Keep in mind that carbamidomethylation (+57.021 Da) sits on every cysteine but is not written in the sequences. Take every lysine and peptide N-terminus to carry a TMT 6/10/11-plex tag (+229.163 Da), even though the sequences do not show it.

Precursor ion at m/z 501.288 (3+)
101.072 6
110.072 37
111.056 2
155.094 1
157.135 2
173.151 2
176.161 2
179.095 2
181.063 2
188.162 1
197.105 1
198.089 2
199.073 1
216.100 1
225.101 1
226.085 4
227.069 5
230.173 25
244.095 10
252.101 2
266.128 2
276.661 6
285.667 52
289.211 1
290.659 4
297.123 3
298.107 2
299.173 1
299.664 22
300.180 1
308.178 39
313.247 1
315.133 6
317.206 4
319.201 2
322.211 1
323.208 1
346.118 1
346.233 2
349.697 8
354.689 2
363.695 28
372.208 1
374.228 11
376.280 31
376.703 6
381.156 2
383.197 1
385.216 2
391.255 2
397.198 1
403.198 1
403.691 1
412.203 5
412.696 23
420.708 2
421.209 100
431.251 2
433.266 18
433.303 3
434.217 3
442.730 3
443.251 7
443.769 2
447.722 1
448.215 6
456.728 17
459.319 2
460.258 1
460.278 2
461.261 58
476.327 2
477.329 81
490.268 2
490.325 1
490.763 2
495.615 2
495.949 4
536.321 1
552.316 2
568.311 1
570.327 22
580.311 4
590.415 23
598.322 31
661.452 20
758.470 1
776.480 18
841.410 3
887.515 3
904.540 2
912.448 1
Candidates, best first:
* SGSHQDAITK (99%)
Molecular formula: C58[13C]8H110N16[15N]2O21 | Source protein: 2-isopropylmalate synthase (leuA, Q24PE3) | Protein positions: 334-343
Assignments: 101.072 = immonium Q | 110.072 = immonium H | 197.105 = int(SH-CO) | 216.100 = int(QD-CO) | 225.101 = int(SH) | 230.173 = whole tag | 244.095 = int(QD) | 266.128 = int(HQ) | 289.211 = a1 | 290.659 = b4-H2O^2 | 299.664 = b4^2 | 315.133 = int(QDA) | 317.206 = b1 | 346.233 = a2 | 354.689 = b5-H2O^2 | 363.695 = b5^2 | 374.228 = b2 | 376.280 = y1 | 381.156 = int(HQD) | 412.203 = b6-H2O^2 | 412.696 = b6-NH3^2 | 421.209 = b6^2 | 433.266 = a3 | 443.251 = b3-H2O | 443.769 = y6-H2O^2 | 447.722 = b7-H2O^2 | 448.215 = b7-NH3^2 | 456.728 = b7^2 | 459.319 = y2-H2O | 461.261 = b3 | 477.329 = y2 | 495.615 = prec-NH3^3 | 495.949 = prec-NH3^3 iso1 | 570.327 = a4 | 580.311 = b4-H2O | 590.415 = y3 | 598.322 = b4 | 661.452 = y4 | 758.470 = y5-H2O | 776.480 = y5 | 841.410 = b6 | 887.515 = y6-NH3 | 904.540 = y6 | 912.448 = b7

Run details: The sample analysed here came from Desulfitobacterium hafniense DCB-2. Protease for the digest: trypsin. Fragmentation by HCD; spectra measured on Orbitrap Fusion Lumos.